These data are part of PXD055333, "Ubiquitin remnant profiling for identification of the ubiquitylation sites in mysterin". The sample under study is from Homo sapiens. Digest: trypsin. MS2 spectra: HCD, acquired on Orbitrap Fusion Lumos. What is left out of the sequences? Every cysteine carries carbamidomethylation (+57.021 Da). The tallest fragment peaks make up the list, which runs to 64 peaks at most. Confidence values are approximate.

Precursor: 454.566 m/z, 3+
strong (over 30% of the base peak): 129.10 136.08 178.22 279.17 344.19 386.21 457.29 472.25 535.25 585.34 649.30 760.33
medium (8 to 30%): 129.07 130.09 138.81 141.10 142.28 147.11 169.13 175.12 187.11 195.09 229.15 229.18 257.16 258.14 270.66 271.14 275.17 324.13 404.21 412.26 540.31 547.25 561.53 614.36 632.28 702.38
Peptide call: TK(+114.04)QIQNMEQK [confident]
Modifications: a diglycine remnant of ubiquitin on K2 | Elemental formula: C55H96N18O20S | Bonds covered: 8 of 9 | Protein: Cilia- and flagella-associated protein 36 (CFAP36, Q96G28) | Taxon: Homo sapiens | Precursor neutral mass: 1360.676 Da | Stretches of unproven order: T1-K2
Annotated peaks: 129.10 -> y1-H2O; 130.09 -> y1-NH3; 147.11 -> y1; 257.16 -> y2-H2O; 258.14 -> y2-NH3; 275.17 -> y2; 344.19 -> b2; 386.21 -> y3-H2O; 404.21 -> y3; 472.25 -> b3; 535.25 -> y4; 585.34 -> b4; 632.28 -> y5-NH3; 649.30 -> y5; 760.33 -> y6-NH3